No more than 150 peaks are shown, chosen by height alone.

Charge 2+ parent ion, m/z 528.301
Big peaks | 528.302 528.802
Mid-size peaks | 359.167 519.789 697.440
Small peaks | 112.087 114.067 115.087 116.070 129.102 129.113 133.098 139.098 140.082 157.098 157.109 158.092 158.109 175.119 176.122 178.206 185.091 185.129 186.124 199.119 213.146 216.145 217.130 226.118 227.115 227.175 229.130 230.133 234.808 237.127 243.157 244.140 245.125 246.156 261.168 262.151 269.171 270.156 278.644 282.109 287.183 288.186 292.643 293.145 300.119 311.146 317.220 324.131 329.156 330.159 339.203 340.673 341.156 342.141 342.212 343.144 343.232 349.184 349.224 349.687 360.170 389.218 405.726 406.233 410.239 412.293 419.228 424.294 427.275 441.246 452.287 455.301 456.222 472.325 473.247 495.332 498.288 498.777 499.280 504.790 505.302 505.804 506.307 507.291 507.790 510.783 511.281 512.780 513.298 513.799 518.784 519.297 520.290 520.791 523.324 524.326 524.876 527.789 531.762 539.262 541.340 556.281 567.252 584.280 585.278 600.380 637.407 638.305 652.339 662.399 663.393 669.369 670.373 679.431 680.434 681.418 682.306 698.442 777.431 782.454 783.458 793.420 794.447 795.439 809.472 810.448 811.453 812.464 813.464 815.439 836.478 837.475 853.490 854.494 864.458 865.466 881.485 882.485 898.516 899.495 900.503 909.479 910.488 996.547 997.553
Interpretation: RSDPQLLAR
How sure: 99%
Other candidates: none close
Chemical formula: C44H78N16O14; Bond coverage: 8 of 8; Neutral mass: 1054.587 Da
What each peak is: 112.087 = immonium R-NH3 | 129.113 = a1+ | 157.109 = y1-H2O+ | 158.092 = y1-NH3+ | 175.119 = y1+ | 176.122 = y1+ 13C | 185.129 = internal-LA | 216.145 = a2+ | 226.118 = internal-PQ | 227.115 = b2-NH3+ | 227.175 = internal-LL | 229.130 = y2-NH3+ | 230.133 = y2-NH3+ 13C | 244.140 = b2+ | 246.156 = y2+ | 282.109 = internal-SDP-H2O | 292.643 = b5++ | 293.145 = b5++ 13C | 300.119 = internal-SDP | 339.203 = internal-PQL | 340.673 = b6-NH3++ | 341.156 = b3-H2O+ | 342.141 = b3-NH3+ | 342.212 = y3-NH3+ | 343.144 = b3-NH3+ 13C | 349.184 = b6++ | 349.224 = y6++ | 349.687 = b6++ 13C | 359.167 = b3+ | 360.170 = b3+ 13C | 405.726 = b7++ | 441.246 = b8++ | 452.287 = internal-PQLL | 455.301 = y4-NH3+ | 456.222 = b4+ | 472.325 = y4+ | 519.297 = p-H2O++ | 519.789 = p-NH3++ | 520.290 = p-NH3++ 13C | 520.791 = p-NH3++ 13C2 | 523.324 = internal-PQLLA | 524.326 = internal-PQLLA 13C | 528.302 = p++ | 528.802 = p++ 13C | 556.281 = a5+ | 567.252 = b5-NH3+ | 584.280 = b5+ | 585.278 = b5+ 13C | 600.380 = y5+ | 697.440 = y6+ | 698.442 = y6+ 13C | 782.454 = a7+ | 783.458 = a7+ 13C | 793.420 = b7-NH3+ | 794.447 = y7-H2O+ | 795.439 = y7-NH3+ | 810.448 = b7+ | 811.453 = b7+ 13C | 812.464 = y7+ | 813.464 = y7+ 13C | 853.490 = a8+ | 854.494 = a8+ 13C | 864.458 = b8-NH3+ | 865.466 = b8-NH3+ 13C | 881.485 = b8+ | 882.485 = b8+ 13C | 899.495 = y8+ | 900.503 = y8+ 13C

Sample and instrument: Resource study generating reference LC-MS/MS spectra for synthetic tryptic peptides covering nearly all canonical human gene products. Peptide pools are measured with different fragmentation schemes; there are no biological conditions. Experimental condition: run type: standard. Fragmentation | HCD. Origin: chemical peptide synthesis.